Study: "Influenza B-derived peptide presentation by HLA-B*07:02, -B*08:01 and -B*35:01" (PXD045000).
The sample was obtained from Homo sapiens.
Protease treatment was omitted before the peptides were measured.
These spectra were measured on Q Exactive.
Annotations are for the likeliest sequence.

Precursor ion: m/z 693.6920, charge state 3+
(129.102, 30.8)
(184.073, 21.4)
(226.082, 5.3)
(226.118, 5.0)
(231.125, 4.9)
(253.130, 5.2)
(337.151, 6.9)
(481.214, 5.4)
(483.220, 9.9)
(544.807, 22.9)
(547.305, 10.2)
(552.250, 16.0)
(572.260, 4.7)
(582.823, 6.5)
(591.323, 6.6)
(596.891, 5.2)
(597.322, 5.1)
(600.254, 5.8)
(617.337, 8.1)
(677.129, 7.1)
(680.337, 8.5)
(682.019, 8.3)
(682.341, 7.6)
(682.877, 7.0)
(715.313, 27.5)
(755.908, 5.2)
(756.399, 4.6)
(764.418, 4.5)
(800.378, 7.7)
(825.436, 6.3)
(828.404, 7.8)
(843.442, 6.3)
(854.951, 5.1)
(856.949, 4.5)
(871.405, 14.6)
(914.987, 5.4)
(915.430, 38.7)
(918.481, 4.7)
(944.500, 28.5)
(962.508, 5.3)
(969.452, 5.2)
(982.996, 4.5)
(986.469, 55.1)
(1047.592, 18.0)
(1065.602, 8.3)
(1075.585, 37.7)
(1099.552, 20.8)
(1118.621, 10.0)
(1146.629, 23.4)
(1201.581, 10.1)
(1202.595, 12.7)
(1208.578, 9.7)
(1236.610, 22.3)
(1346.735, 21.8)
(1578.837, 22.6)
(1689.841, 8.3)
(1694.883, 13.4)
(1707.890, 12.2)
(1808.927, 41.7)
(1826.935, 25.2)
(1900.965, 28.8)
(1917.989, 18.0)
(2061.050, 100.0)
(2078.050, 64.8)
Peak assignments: 226.082 (b2-H2O) | 253.130 (y2) | 481.214 (y4) | 483.220 (b4-H2O) | 547.305 (b9++) | 552.250 (y5) | 582.823 (b10++) | 617.337 (b11-H2O++) | 682.877 (b12++) | 715.313 (y6) | 755.908 (b13-NH3++) | 764.418 (b13++) | 825.436 (b7-H2O) | 828.404 (y7) | 856.949 (b15++) | 915.430 (y8) | 918.481 (y16++) | 962.508 (b8-H2O) | 969.452 (y9-NH3) | 986.469 (y9) | 1075.585 (b9-H2O) | 1099.552 (y10) | 1146.629 (b10-H2O) | 1236.610 (y11) | 1346.735 (b12-H2O) | 1578.837 (y14) | 1694.883 (b15-H2O) | 1707.890 (y15) | 1808.927 (b16-H2O) | 1826.935 (b16)
Candidate: ENKETLKHLASLYANNHP (very strong)
Molecular formula: C91H143N27O29
Calculated monoisotopic mass: 2078.0545 Da
Bond coverage: 13 of 17
From protein: Carboxypeptidase D (CPD, O75976)
Residues: 1114-1131
Species: Homo sapiens
Observed mass: 2078.054 Da
Stretches of unproven order: E1-N2, T5-K7, H17-P18